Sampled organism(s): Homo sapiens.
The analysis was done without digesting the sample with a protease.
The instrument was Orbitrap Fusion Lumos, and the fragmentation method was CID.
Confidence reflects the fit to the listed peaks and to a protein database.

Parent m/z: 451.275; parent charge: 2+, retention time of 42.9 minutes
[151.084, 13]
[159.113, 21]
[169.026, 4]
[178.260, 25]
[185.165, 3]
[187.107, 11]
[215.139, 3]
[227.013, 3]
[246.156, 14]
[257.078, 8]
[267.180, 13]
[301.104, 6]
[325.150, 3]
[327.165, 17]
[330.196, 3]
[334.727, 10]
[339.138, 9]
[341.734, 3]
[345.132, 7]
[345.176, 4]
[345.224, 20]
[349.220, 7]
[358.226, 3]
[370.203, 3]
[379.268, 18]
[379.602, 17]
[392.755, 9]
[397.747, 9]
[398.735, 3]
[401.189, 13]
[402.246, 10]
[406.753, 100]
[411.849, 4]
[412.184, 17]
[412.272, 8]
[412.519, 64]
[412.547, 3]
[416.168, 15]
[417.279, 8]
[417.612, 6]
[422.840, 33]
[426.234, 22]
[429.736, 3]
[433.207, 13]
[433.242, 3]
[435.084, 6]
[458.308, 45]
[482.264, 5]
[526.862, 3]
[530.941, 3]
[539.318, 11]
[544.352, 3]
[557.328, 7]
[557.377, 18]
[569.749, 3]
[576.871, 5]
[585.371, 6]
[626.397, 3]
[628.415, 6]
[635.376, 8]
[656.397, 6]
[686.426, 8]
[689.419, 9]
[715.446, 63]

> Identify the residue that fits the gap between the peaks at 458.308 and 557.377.
Subtraction gives 99.069, which matches the residue mass of valine (V) (99.068).

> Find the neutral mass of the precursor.
From (m/z − 1.00728) × 2 we get 900.535 Da.

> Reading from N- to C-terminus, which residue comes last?
A (alanine).

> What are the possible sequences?
SVSAVIVRA
Conf.: almost certain, 99%

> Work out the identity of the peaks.
406.753: b8++
715.446: y7
458.308: y4
426.234: b5-H2O
159.113: a2
345.224: y3
557.377: y5
327.165: b4-H2O
246.156: y2
187.107: b2
539.318: b6-H2O
397.747: b8-H2O++
349.220: y7-H2O++
557.328: b6
656.397: b7
628.415: y6
345.176: b4
358.226: y7++